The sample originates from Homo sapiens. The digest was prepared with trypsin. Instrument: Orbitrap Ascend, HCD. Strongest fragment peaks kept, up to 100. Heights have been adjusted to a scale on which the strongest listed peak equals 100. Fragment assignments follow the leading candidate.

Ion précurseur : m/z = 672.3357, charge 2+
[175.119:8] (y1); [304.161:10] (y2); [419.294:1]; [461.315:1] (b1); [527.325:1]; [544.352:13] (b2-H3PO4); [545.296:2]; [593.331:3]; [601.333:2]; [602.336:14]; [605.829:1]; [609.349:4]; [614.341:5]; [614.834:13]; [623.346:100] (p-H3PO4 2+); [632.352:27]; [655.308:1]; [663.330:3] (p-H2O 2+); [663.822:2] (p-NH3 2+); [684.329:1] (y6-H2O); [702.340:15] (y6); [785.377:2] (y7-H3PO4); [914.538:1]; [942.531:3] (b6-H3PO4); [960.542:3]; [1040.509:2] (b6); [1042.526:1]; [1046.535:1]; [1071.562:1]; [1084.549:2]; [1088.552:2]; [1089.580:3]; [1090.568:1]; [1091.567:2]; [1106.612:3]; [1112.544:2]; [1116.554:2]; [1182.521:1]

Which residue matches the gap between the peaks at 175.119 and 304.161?
Observed 129.042, residue mass 129.043, matched to glutamate (E).

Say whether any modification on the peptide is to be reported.
Yes, it has a TMTpro tag on the N-terminus and phosphorylation on T2.

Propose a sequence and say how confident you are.
(tmtpro)-RT(ph)PTAEER, probability 0.99

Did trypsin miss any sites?
The chain stayed uncut after R1, which makes 1.

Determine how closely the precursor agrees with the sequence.
Calc. m/z 672.3356, error +0.1 ppm.